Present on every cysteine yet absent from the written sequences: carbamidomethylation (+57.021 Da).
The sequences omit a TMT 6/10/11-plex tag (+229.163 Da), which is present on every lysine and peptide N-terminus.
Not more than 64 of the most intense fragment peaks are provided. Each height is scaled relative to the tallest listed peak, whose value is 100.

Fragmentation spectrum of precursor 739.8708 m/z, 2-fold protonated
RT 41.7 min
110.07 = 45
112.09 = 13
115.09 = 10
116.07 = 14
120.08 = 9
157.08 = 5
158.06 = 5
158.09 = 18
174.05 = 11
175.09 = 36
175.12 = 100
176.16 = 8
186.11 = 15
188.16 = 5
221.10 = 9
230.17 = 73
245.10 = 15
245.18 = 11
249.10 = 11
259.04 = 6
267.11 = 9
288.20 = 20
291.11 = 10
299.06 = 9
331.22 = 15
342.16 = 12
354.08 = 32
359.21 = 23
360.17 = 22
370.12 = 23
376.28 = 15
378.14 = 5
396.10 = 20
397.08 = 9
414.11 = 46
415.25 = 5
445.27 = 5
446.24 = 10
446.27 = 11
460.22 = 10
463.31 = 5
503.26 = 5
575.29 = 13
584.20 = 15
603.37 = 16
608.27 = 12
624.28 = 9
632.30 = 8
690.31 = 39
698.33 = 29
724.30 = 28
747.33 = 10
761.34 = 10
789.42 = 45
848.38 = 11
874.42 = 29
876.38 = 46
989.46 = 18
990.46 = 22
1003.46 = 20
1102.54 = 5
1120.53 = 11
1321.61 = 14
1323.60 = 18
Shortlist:
#1 ESEDGELLW(+15.99)R | fairly confident, 90%
Calculated mass: 1477.7252 Da
Matched intensity: 44%
Cleavages seen: 9 of 9
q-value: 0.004
Assignments: 112.09 is immonium R-NH3; 158.09 is y1-NH3; 175.12 is y1; 230.17 is intact tag; 331.22 is a1; 359.21 is b1; 360.17 is y2-NH3; 446.24 is b2; 575.29 is b3; 603.37 is y4; 690.31 is b4; 747.33 is b5; 789.42 is y6; 848.38 is a6; 876.38 is b6; 989.46 is b7; 990.46 is b7 isotope; 1102.54 is b8; 1120.53 is y9

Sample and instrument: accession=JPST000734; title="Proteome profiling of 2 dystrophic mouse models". Taxon: Mus musculus. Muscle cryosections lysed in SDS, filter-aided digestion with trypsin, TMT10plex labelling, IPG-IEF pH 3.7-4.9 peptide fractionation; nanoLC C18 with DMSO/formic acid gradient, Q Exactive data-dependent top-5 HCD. Sample conditions: strain: C57BL/6 background; material: tibialis anterior muscle; health: mixed: healthy and Duchenne muscular dystrophy models; time: 16 weeks of age; multiplexed genotypes: wild type, mdx, mdx52 (3 mice each); fraction: IEF fraction 12. The protease here was trypsin. How were the spectra acquired? On Q Exactive, using HCD.